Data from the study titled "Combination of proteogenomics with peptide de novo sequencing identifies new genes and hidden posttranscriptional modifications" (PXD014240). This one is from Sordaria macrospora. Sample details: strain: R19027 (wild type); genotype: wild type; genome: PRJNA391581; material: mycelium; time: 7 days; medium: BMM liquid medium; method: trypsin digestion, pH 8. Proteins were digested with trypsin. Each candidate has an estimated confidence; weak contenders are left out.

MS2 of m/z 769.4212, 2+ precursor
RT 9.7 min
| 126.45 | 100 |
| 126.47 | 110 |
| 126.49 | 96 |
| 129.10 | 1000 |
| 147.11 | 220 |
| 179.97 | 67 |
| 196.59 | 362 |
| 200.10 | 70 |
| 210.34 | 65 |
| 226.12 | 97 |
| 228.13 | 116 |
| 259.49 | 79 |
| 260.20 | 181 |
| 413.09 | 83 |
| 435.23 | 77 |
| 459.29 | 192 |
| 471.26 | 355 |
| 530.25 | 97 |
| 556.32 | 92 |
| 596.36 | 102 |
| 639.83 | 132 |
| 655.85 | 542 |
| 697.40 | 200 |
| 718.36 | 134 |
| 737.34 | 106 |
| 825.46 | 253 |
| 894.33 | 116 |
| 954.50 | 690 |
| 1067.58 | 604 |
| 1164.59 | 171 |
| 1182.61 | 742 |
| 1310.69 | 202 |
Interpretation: LNKDLEQTHAQIK (99%)
Calculated mass: 1536.8260 Da | Share of listed intensity explained: 77% | Backbone bonds with an ion: 10 of 12 | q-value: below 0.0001 | Protein: Septin-type G domain-containing protein (SMACR_02641, A0A8S9A615) | Position in protein: 353-365 | Order taken from the database: L1-N2, A10-Q11
Fragment annotation: 129.10 (y(1)-H2O) | 147.11 (y(1)) | 200.10 (int(AQ)) | 228.13 (b(2)) | 260.20 (y(2)) | 459.29 (y(4)) | 471.26 (b(4)) | 596.36 (y(5)) | 639.83 (b(11)^2) | 655.85 (y(11)^2) | 697.40 (y(6)) | 825.46 (y(7)) | 954.50 (y(8)) | 1067.58 (y(9)) | 1164.59 (y(10)-H2O) | 1182.61 (y(10)) | 1310.69 (y(11))